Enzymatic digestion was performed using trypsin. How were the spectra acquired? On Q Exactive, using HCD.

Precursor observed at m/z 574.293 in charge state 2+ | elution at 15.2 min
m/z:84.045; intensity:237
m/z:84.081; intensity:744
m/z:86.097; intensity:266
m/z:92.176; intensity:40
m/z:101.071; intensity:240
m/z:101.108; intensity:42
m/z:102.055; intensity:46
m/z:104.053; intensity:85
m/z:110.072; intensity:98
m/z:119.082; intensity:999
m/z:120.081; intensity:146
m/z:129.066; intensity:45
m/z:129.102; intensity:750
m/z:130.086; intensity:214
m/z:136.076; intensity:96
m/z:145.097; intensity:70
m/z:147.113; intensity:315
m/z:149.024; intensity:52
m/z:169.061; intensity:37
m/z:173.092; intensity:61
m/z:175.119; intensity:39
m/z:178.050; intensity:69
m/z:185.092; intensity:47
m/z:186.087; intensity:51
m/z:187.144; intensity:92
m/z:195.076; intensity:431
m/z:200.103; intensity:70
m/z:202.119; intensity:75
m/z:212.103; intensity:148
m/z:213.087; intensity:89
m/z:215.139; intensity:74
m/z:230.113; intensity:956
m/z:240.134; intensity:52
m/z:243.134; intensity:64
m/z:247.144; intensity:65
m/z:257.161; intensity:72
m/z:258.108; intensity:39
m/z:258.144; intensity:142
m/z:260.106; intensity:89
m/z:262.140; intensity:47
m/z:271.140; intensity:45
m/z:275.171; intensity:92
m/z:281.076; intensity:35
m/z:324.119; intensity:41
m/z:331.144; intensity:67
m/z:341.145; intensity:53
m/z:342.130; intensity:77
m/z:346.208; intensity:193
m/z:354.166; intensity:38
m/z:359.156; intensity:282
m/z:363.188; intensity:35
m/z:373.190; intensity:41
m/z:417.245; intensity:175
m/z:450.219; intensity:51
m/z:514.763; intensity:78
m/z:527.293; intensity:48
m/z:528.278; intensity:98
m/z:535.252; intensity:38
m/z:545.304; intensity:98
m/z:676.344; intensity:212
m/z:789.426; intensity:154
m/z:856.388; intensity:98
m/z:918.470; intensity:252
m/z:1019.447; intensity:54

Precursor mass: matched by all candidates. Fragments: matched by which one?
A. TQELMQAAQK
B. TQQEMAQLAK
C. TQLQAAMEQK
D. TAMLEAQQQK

A, which is TQELMQAAQK.

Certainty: almost certain, 99%
Matched peaks: 84.045 imm E-H2O | 84.081 imm K-NH3 | 86.097 imm L/I | 101.071 imm Q | 101.108 imm K | 102.055 imm E | 104.053 imm M | 129.102 y1-H2O | 130.086 y1-NH3 | 147.113 y1 | 200.103 internal QA | 202.119 a2 | 212.103 b2-H2O | 213.087 b2-NH3 | 215.139 internal EL-CO | 230.113 b2 | 243.134 internal EL | 257.161 y2-H2O | 258.108 internal QE | 258.144 y2-NH3 | 260.106 internal MQ | 271.140 internal QAA | 275.171 y2 | 331.144 internal MQA | 341.145 b3-H2O | 342.130 b3-NH3 | 346.208 y3 | 359.156 b3 | 373.190 internal LMQ | 417.245 y4 | 514.763 y9-H2O(2+) | 528.278 y5-NH3 | 545.304 y5 | 676.344 y6 | 789.426 y7 | 856.388 b8-NH3 | 918.470 y8